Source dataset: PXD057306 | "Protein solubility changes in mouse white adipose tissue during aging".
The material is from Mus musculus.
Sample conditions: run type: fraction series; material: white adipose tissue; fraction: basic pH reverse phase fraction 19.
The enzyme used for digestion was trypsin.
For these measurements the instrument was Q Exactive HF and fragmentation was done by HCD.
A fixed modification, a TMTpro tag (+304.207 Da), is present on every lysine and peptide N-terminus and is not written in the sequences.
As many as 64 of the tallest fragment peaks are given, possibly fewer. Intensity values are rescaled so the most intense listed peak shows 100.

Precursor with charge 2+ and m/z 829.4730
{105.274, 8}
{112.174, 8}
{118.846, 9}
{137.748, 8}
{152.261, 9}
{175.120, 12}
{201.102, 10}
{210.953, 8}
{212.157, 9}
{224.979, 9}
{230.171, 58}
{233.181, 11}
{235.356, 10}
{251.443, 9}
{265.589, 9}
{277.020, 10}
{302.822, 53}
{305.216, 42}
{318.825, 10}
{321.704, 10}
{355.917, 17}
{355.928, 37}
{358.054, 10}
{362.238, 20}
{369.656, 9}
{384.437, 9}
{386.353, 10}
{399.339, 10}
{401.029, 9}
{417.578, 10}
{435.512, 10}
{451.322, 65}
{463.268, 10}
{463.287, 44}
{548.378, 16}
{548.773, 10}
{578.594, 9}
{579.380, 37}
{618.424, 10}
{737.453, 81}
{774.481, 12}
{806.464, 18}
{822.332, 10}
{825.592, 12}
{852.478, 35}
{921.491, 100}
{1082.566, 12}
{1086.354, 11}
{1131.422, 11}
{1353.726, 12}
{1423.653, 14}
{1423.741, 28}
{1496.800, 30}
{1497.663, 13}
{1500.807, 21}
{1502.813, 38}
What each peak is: y1 +K (451.32); y2 +Q (579.38); y4 +GT (737.45); y5 +D (852.48); y7 +TE (1082.57); b1 +G (362.24); b2 +T (463.29); b5 +LTE (806.46); b6 +D (921.49); a3 (548.38); cleaved tag (305.22)
Top hit: GTLTEDGTQK
Assignment confidence: 99%
Alternative assignments: none found
Modified residues: only the fixed ones
Formula: C58[13C]14H122N14[15N]4O25
Error: +8.1 ppm
Share of listed intensity explained: 42%
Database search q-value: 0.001
Protein: Coagulation factor V (F5, O88783)
Residues: 195-204
Protein's organism: Mus musculus
Observed mass: 1656.931 Da
Order not fixed by the main ion series: T4-E5, G7-T8